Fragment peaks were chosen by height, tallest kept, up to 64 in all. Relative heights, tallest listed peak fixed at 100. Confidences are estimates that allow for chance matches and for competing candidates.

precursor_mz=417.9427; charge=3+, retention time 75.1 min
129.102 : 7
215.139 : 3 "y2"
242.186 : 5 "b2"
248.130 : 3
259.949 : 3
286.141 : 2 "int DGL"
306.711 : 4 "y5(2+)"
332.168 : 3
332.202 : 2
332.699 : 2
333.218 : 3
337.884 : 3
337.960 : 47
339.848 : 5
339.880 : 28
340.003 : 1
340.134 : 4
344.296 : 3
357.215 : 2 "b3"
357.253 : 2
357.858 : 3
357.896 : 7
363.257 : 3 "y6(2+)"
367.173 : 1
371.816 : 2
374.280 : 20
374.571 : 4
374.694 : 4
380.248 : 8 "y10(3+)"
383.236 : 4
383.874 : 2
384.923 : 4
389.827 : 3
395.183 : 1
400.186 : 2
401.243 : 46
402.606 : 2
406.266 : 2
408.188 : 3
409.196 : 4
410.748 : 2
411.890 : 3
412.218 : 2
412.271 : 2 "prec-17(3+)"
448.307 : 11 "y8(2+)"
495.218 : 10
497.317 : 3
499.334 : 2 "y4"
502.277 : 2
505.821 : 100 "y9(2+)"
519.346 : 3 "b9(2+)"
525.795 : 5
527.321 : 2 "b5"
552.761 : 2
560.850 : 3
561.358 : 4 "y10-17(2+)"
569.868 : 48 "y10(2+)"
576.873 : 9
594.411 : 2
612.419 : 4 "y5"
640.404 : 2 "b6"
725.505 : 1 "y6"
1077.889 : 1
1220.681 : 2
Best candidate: IKDGLIIRKPV (confidence 99%)
Modified residues: none | Calculated monoisotopic mass: 1250.8074 Da | Bonds covered: 7 of 10 | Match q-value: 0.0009 | Species: Homo sapiens | Neutral mass: 1250.806 Da

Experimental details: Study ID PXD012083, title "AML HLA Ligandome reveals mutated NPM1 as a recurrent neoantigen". Origin (species): Homo sapiens. Conditions of this sample: material: peripheral blood mononuclear cells; clinical group: acute myeloid leukemia; extract: HLA-bound peptides (immunoprecipitation). Take into account that no protease digestion was applied to these peptides. Peptides were fragmented with CID.